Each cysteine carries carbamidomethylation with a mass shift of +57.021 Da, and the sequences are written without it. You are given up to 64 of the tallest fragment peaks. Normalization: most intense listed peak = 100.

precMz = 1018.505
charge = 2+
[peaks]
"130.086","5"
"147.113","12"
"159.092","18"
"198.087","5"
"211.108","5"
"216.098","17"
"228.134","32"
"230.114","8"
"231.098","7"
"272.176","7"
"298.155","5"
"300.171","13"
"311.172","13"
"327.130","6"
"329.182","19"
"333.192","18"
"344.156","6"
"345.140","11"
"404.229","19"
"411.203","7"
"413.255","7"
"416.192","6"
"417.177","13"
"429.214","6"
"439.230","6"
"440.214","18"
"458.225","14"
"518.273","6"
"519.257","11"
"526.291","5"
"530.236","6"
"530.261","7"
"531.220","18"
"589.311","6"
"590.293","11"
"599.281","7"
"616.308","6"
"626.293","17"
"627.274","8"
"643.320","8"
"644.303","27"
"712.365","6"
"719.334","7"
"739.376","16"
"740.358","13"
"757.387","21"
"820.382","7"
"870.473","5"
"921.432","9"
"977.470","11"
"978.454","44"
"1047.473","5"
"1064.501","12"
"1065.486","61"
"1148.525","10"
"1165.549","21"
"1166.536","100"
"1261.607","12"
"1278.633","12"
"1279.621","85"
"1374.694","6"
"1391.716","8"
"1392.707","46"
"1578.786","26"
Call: INTQ[+0.9840]WLLTSGTTEAN[+0.9840]AWK (99%)
Modified residues: deamidation on Q4 and deamidation on N15 | Formula: C91H138N22O31 | Explained intensity: 85% | Bonds covered: 16 of 17 | From protein: Streptavidin (P22629) | Measured neutral mass: 2034.995 Da
Matched peaks:
- y1, 147.113
- y2, 333.192
- y3, 404.229
- y4, 519.257
- y5, 590.293
- y6, 719.334
- y7, 820.382
- y8, 921.432
- y9, 978.454
- y10, 1065.486
- y11, 1166.536
- y12, 1279.621
- y13, 1392.707
- y14, 1578.786
- b2, 228.134
- b3, 329.182
- b4, 458.225
- b5, 644.303
- b6, 757.387
- b7, 870.473
- y1-NH3, 130.086
- y10-H2O, 1047.473
- y11-H2O, 1148.525
- y12-H2O, 1261.607
- y13-H2O, 1374.694
- b2-NH3, 211.108
- b3-H2O, 311.172
- b4-H2O, 440.214
- b5-H2O, 626.293
- b5-NH3, 627.274
- b6-H2O, 739.376
- b6-NH3, 740.358
- a5, 616.308
- internal-NT-H2O, 198.087
- internal-NT, 216.098
- internal-TQ[+0.9840], 231.098
- internal-WL-CO, 272.176
- internal-WL, 300.171
- internal-NTQ[+0.9840]-H2O, 327.130
- internal-NTQ[+0.9840], 345.140
- internal-WLL, 413.255
- internal-TQ[+0.9840]W, 417.177
- internal-Q[+0.9840]WL, 429.214
- internal-TQ[+0.9840]WL, 530.261
- internal-NTQ[+0.9840]W, 531.220
- imm. W, 159.092

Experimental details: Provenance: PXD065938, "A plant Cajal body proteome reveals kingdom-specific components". The origin of the sample is Nicotiana benthamiana. Recorded for this sample: material: leaf; extract: streptavidin-enriched biotinylated proteins; treatment: biotin labelling; method: Q Exactive HF, top7; pooled peak list. The protein sample was treated with trypsin for digestion. The software merged each recognised isotope cluster into one peak at charge 1.